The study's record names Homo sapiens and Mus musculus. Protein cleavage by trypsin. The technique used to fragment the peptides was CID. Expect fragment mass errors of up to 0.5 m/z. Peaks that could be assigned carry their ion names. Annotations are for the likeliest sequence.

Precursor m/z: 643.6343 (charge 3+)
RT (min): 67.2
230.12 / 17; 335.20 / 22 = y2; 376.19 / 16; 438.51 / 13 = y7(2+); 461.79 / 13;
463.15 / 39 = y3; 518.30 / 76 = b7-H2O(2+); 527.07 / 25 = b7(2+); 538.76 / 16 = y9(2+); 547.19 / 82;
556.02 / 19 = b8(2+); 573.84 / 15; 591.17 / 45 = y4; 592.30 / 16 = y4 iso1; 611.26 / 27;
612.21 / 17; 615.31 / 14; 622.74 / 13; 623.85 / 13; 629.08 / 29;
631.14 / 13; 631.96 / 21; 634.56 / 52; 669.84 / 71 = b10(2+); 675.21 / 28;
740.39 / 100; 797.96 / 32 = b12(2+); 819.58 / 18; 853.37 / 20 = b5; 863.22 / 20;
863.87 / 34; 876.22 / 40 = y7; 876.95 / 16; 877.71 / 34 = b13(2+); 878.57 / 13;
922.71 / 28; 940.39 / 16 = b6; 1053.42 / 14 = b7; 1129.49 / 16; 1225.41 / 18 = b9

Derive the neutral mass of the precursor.
Neutral mass = 3 × (m/z − 1.00728) = 1927.881 Da.

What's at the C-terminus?
Arginine (R)

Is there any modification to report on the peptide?
Yes, the peptide carries a TMT 6/10/11-plex tag on the N-terminus and carbamidomethylation on C13.

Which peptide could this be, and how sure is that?
[TMT6plex]-ESDYESIGDLQQC[Carbamidomethyl]R
Conf.: 99%

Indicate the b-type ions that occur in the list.
b5, b6, b7, b8, b9, b10, b12 and b13.

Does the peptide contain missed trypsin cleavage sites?
No.

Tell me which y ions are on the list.
y2, y3, y4, y7 and y9.